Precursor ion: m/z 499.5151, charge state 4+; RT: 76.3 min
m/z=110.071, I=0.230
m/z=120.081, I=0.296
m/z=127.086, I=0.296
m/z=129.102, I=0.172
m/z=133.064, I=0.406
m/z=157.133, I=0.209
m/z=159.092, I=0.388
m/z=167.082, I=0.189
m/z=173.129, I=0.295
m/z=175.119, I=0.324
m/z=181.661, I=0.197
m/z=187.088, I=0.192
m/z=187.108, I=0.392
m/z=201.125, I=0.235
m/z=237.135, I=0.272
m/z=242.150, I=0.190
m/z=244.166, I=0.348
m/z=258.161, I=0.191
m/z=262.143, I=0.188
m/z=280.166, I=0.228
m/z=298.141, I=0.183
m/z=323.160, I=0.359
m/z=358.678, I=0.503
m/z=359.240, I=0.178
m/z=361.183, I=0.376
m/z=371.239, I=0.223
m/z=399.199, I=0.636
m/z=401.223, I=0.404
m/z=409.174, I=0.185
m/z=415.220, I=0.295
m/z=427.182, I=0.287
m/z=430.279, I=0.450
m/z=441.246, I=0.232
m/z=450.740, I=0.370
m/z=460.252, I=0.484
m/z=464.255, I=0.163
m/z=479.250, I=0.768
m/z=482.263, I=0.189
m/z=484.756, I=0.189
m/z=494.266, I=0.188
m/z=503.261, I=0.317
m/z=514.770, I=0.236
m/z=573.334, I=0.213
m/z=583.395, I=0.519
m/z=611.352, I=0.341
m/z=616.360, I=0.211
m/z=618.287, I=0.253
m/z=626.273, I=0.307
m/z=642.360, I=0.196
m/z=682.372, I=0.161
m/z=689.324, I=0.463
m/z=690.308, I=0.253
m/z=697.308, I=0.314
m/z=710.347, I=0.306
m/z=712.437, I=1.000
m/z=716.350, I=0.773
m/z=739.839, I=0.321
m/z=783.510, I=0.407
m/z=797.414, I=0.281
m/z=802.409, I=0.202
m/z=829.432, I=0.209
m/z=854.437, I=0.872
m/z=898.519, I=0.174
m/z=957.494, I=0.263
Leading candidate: VHAHAEAIAGALGDALVHDK (prob. 99%)
Elemental formula: C87H139N27O27 | Explained intensity: 34% | Bond coverage: 12 of 19 | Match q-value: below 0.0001 | Protein: Probable glycine dehydrogenase (decarboxylating) (gcvP, P9WN53) | Observed mass: 1994.031 Da
Ions assigned:
m/z=110.071, I=0.230 = immonium H
m/z=120.081, I=0.296 = none
m/z=127.086, I=0.296 = none
m/z=129.102, I=0.172 = y1-H2O+
m/z=133.064, I=0.406 = none
m/z=157.133, I=0.209 = none
m/z=159.092, I=0.388 = none
m/z=167.082, I=0.189 = none
m/z=173.129, I=0.295 = none
m/z=175.119, I=0.324 = none
m/z=181.661, I=0.197 = none
m/z=187.088, I=0.192 = none
m/z=187.108, I=0.392 = none
m/z=201.125, I=0.235 = none
m/z=237.135, I=0.272 = b2+
m/z=242.150, I=0.190 = internal IAG
m/z=244.166, I=0.348 = none
m/z=258.161, I=0.191 = none
m/z=262.143, I=0.188 = y2+
m/z=280.166, I=0.228 = none
m/z=298.141, I=0.183 = none
m/z=323.160, I=0.359 = b6++
m/z=358.678, I=0.503 = b7++
m/z=359.240, I=0.178 = none
m/z=361.183, I=0.376 = none
m/z=371.239, I=0.223 = none
m/z=399.199, I=0.636 = y3+
m/z=401.223, I=0.404 = none
m/z=409.174, I=0.185 = none
m/z=415.220, I=0.295 = b8++
m/z=427.182, I=0.287 = none
m/z=430.279, I=0.450 = none
m/z=441.246, I=0.232 = none
m/z=450.740, I=0.370 = b9++
m/z=460.252, I=0.484 = none
m/z=464.255, I=0.163 = none
m/z=479.250, I=0.768 = b10++
m/z=482.263, I=0.189 = none
m/z=484.756, I=0.189 = none
m/z=494.266, I=0.188 = none
m/z=503.261, I=0.317 = none
m/z=514.770, I=0.236 = b11++
m/z=573.334, I=0.213 = none
m/z=583.395, I=0.519 = none
m/z=611.352, I=0.341 = y5+
m/z=616.360, I=0.211 = none
m/z=618.287, I=0.253 = none
m/z=626.273, I=0.307 = none
m/z=642.360, I=0.196 = none
m/z=682.372, I=0.161 = none
m/z=689.324, I=0.463 = none
m/z=690.308, I=0.253 = none
m/z=697.308, I=0.314 = none
m/z=710.347, I=0.306 = none
m/z=712.437, I=1.000 = none
m/z=716.350, I=0.773 = b7+
m/z=739.839, I=0.321 = none
m/z=783.510, I=0.407 = none
m/z=797.414, I=0.281 = y7+
m/z=802.409, I=0.202 = none
m/z=829.432, I=0.209 = b8+
m/z=854.437, I=0.872 = y8+
m/z=898.519, I=0.174 = none
m/z=957.494, I=0.263 = b10+

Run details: Source species: Mycobacterium tuberculosis H37Rv. For digestion, trypsin was used. Which instrument? Orbitrap Eclipse.